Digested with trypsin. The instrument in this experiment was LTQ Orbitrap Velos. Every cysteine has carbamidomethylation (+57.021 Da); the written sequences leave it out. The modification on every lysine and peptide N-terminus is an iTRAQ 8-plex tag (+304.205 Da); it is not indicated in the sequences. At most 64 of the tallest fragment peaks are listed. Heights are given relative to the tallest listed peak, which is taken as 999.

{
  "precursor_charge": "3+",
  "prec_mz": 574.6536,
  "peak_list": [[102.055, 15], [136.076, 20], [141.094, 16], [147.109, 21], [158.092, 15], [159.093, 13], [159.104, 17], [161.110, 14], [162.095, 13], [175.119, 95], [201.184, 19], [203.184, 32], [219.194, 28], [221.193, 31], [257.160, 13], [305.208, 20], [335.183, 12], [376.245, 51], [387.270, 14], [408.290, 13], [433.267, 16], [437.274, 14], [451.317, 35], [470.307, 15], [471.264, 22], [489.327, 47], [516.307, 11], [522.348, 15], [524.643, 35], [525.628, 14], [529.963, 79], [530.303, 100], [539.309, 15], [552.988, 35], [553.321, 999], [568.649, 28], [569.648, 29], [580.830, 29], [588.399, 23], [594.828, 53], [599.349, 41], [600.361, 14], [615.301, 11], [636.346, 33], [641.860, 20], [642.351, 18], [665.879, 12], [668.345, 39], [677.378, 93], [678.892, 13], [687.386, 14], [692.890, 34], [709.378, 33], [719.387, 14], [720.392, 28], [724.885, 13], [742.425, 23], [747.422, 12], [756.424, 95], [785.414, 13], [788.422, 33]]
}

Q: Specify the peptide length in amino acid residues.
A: It contains 12 residues.

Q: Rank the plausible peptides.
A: AIVERADEM[Oxidation]LVR (0.99)

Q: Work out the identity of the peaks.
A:
* 175.119 = y1
* 387.270 = y3
* 376.245 = b1
* 489.327 = b2
* 588.399 = b3
* 437.274 = b5 2+
* 530.303 = b7 2+
* 594.828 = b8 2+
* 668.345 = b9 2+
* 724.885 = b10 2+
* 158.092 = y1-NH3
* 257.160 = y2-NH3
* 470.307 = y4-CH4SO
* 599.349 = y5-CH4SO
* 785.414 = y7-CH4SO
* 553.321 = precursor-CH4SO 3+
* 568.649 = precursor-H2O 3+
* 102.055 = Imm-E

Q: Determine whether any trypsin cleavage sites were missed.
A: Count: 1. Location: after R5.

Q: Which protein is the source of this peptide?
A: Glutamine amidotransferase type-2 domain-containing protein (PTTT1_LOCUS35293, A0A8J9SAV3), residues 97 to 108.

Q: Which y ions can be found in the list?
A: y1 and y3.

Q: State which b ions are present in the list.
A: b1, b2, b3, b5, b7, b8, b9 and b10.